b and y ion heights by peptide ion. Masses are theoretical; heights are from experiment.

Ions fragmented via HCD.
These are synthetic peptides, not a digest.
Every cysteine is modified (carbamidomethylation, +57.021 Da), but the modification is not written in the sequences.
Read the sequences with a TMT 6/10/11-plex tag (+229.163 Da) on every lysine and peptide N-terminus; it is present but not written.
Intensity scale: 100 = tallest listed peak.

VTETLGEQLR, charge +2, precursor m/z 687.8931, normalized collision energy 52
175.12: 100% [y1]
288.20: 13% [y2]
329.24: 51% [b1]
416.26: 11% [y3]
430.29: 19% [b2]
545.30: 1% [y4]
559.33: 37% [b3]
602.33: 4% [y5]
660.38: 25% [b4]
715.41: 2% [y6]
773.46: 5% [b5]
816.46: 3% [y7]
830.48: 7% [b6]
959.52: 1% [b7]
1046.55: 1% [y9]

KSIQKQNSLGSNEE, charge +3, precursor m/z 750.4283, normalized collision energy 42
148.06: 51% [y1]
277.10: 6% [y2]
294.22: 30% [b1²⁺]
337.73: 55% [b2²⁺]
391.15: 8% [y3]
394.28: 30% [b3²⁺]
458.31: 84% [b4²⁺]
587.43: 65% [b1]
636.93: 49% [b5²⁺]
674.46: 32% [b2]
700.96: 40% [b6²⁺]
757.98: 100% [b7²⁺]
801.50: 56% [b8²⁺]
858.04: 21% [b9²⁺]
886.55: 25% [b10²⁺]
915.60: 35% [b4]
987.09: 6% [b12²⁺]

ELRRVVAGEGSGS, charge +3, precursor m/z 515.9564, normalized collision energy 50
106.05: 100% [y1]
163.07: 40% [y2]
314.70: 6% [b3²⁺]
359.21: 38% [b1]
392.75: 10% [b4²⁺]
442.29: 3% [b5²⁺]
472.30: 12% [b2]
491.82: 6% [b6²⁺]
527.34: 11% [b7²⁺]
555.85: 12% [b8²⁺]
594.33: 2% [y12²⁺]
620.37: 19% [b9²⁺]
628.40: 8% [b3]
648.88: 8% [b10²⁺]
692.40: 3% [b11²⁺]

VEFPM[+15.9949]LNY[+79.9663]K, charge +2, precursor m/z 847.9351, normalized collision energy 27
329.24: 54% [b1]
376.28: 26% [y1]
458.28: 83% [b2]
545.76: 14% [y6²⁺]
605.35: 100% [b3]
619.31: 17% [y2]
702.40: 7% [b4]
733.35: 12% [y3]
846.43: 10% [y4]
962.52: 8% [b6]
993.47: 4% [y5]
1090.52: 63% [y6]
1237.59: 26% [y7]
1319.59: 6% [b8]
1366.63: 14% [y8]

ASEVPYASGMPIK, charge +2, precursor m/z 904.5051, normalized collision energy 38
301.21: 16% [b1]
376.28: 40% [y1]
388.24: 13% [b2]
489.36: 3% [y2]
517.28: 100% [b3]
586.41: 68% [y3]
616.35: 55% [b4]
713.40: 3% [b5]
717.45: 5% [y4]
774.47: 7% [y5]
861.51: 11% [y6]
876.47: 6% [b6]
932.54: 7% [y7]
947.50: 5% [b7]
1034.54: 3% [b8]
1091.56: 5% [b9]
1095.61: 2% [y8]
1192.66: 19% [y9]
1222.60: 5% [b10]
1291.73: 2% [y10]

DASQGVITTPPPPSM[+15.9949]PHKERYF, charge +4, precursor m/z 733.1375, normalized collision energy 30
166.09: 1% [y1]
416.23: 4% [b2]
485.25: 5% [y3]
503.27: 4% [b3]
545.28: 13% [y11³⁺]
577.63: 11% [y12³⁺]
603.34: 4% [y7²⁺]
609.99: 32% [y13³⁺]
614.29: 2% [y4]
631.32: 13% [b4]
688.35: 80% [b5]
768.90: 7% [y10²⁺]
787.41: 100% [b6]
817.42: 31% [y11²⁺]
865.95: 35% [y12²⁺]
900.50: 26% [b7]
914.47: 63% [y13²⁺]
965.00: 4% [y14²⁺]
1001.55: 6% [b8]
1015.52: 3% [y15²⁺]
1102.59: 5% [b9]
1205.66: 3% [y7]

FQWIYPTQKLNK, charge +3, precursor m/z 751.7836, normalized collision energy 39
376.28: 33% [y1]
377.24: 71% [b1]
480.83: 10% [y4²⁺]
490.32: 38% [y2]
505.30: 100% [b2]
544.86: 10% [y5²⁺]
595.39: 10% [y6²⁺]
603.40: 33% [y3]
643.91: 62% [y7²⁺]
691.38: 76% [b3]
725.45: 43% [y8²⁺]
781.99: 10% [y9²⁺]
804.46: 62% [b4]
825.97: 10% [b9²⁺]
875.03: 10% [y10²⁺]
882.52: 10% [b10²⁺]
939.06: 5% [y11²⁺]
939.54: 10% [b11²⁺]
960.66: 5% [y4]
967.52: 33% [b5]
1286.82: 24% [y7]
1449.88: 5% [y8]

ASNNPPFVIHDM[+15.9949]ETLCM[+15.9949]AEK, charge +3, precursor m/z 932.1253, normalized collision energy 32
301.21: 13% [b1]
376.28: 53% [y1]
388.24: 7% [b2]
502.28: 13% [b3]
505.32: 20% [y2]
576.36: 33% [y3]
616.33: 100% [b4]
653.86: 27% [b10²⁺]
711.37: 60% [b11²⁺]
713.38: 7% [b5]
723.39: 13% [y4]
784.89: 13% [b12²⁺]
813.36: 20% [y11²⁺]
849.41: 20% [b13²⁺]
883.42: 33% [y5]
956.48: 13% [b15²⁺]
957.50: 33% [b7]
996.51: 13% [y6]
1056.57: 47% [b8]
1097.55: 13% [y7]
1169.65: 47% [b9]
1226.60: 7% [y8]

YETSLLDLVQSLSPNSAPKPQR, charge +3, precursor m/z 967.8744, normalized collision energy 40
175.12: 8% [y1]
393.23: 8% [b1]
400.23: 10% [y3]
427.77: 4% [y5²⁺]
463.29: 2% [y6²⁺]
506.81: 1% [y7²⁺]
522.28: 15% [b2]
612.36: 15% [y9²⁺]
623.32: 9% [b3]
655.87: 7% [y10²⁺]
710.36: 32% [b4]
755.93: 2% [y12²⁺]
757.49: 2% [y4]
819.96: 2% [y13²⁺]
823.44: 41% [b5]
854.54: 17% [y5]
869.49: 1% [y14²⁺]
925.58: 6% [y6]
926.04: 1% [y15²⁺]
936.52: 14% [b6]
1012.61: 5% [y7]
1051.55: 100% [b7]
1126.65: 5% [y8]
1164.64: 29% [b8]
1223.71: 43% [y9]
1251.70: 2% [b19²⁺]
1263.70: 13% [b9]
1310.74: 21% [y10]
1391.76: 2% [b10]
1423.82: 9% [y11]
1478.79: 1% [b11]
1510.85: 13% [y12]
1638.91: 8% [y13]
1737.98: 2% [y14]

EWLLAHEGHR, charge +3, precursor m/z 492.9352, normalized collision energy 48
175.12: 53% [y1]
312.18: 4% [y2]
318.15: 4% [y5²⁺]
359.21: 100% [b1]
369.20: 26% [y3]
498.24: 20% [y4]
545.29: 79% [b2]
635.30: 7% [y5]
658.38: 40% [b3]
706.34: 7% [y6]
771.46: 10% [b4]
819.42: 2% [y7]
842.50: 2% [b5]

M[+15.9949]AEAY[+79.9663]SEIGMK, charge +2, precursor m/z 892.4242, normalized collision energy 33
376.28: 100% [y1]
377.21: 38% [b1]
448.24: 18% [b2]
507.32: 22% [y2]
564.34: 81% [y3]
577.29: 30% [b3]
648.32: 9% [b4]
677.42: 32% [y4]
806.46: 11% [y5]
891.35: 7% [b5]
1107.43: 5% [b7]
1136.53: 9% [y7]
1207.56: 19% [y8]
1220.51: 5% [b8]
1336.61: 3% [y9]

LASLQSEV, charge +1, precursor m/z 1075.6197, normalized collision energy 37
343.25: 69% [b1]
414.29: 69% [b2]
501.32: 100% [b3]
614.41: 36% [b4]
742.47: 31% [b5]
829.50: 11% [b6]
958.54: 6% [b7]

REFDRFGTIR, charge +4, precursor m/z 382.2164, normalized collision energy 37
175.12: 91% [y1]
193.64: 19% [b1²⁺]
258.16: 20% [b2²⁺]
288.20: 42% [y2]
297.17: 3% [y5²⁺]
311.84: 11% [b5³⁺]
331.69: 7% [b3²⁺]
360.86: 2% [b6³⁺]
375.22: 44% [y6²⁺]
379.87: 6% [b7³⁺]
386.27: 3% [b1]
389.21: 100% [b4²⁺]
389.25: 22% [y3]
413.55: 6% [b8³⁺]
432.74: 27% [y7²⁺]
446.27: 90% [y4]
451.25: 6% [b9³⁺]
506.27: 26% [y8²⁺]
569.30: 7% [b7²⁺]
570.79: 23% [y9²⁺]
593.34: 50% [y5]
619.83: 5% [b8²⁺]
662.38: 6% [b3]
777.41: 19% [b4]

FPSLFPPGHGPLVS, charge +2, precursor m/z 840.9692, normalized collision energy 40
205.12: 5% [y2]
318.20: 1% [y3]
377.24: 96% [b1]
415.26: 5% [y4]
472.28: 2% [y5]
474.29: 4% [b2]
561.32: 38% [b3]
605.33: 7% [b9²⁺]
609.34: 6% [y6]
633.85: 9% [b10²⁺]
666.36: 2% [y7]
674.41: 92% [b4]
682.37: 2% [b11²⁺]
763.41: 5% [y8]
821.48: 100% [b5]
860.46: 14% [y9]
918.53: 5% [b6]
1007.53: 1% [y10]
1072.60: 11% [b8]